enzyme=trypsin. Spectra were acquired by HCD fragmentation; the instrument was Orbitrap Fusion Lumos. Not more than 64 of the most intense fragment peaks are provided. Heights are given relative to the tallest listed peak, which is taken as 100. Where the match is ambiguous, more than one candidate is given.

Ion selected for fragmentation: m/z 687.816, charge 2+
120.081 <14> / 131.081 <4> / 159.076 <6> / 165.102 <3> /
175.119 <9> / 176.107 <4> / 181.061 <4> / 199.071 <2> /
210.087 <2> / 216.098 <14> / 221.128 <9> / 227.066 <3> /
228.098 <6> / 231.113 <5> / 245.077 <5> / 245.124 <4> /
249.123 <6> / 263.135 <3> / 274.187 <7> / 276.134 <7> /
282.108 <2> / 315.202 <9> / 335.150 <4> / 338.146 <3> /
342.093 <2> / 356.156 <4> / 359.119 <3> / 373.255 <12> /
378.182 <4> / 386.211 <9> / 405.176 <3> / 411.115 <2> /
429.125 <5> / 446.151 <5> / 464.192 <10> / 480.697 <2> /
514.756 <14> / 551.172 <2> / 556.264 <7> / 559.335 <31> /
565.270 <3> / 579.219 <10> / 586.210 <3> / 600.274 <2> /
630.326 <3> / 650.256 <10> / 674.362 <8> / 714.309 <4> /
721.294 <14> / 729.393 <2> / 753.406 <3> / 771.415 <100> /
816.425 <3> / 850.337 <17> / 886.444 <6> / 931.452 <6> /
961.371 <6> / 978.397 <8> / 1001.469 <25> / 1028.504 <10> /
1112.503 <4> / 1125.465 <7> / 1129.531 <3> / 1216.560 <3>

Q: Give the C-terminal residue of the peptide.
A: It is arginine (R).

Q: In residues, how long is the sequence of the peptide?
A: 12 residues long.

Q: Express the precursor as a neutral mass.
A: A neutral mass of 1373.617 Da follows from (m/z − 1.00728) × 2.

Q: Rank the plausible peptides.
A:
  GTSQN(deam)DPN(deam)WVVR [high, 99%]

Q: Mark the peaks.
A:
175.119 y1
274.187 y2
373.255 y3
559.335 y4
674.362 y5
771.415 y6
386.211 y6++
886.444 y7
1001.469 y8
1129.531 y9
565.270 y9++
1216.560 y10
159.076 b2
1112.503 y9-NH3
556.264 y9-H2O++
600.274 y10-NH3++
228.098 b3-H2O
356.156 b4-H2O
586.210 b6-H2O
131.081 a2
216.098 int. SQ
359.119 int. QN(deam)D
446.151 int. SQN(deam)D

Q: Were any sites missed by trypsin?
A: Zero.

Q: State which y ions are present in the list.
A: y1, y2, y3, y4, y5, y6, y7, y8, y9 and y10.

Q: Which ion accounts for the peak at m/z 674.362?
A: The ion y5 accounts for m/z 674.362: the last 5 residues (NWVVR), charge 1+.

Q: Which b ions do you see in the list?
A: b2.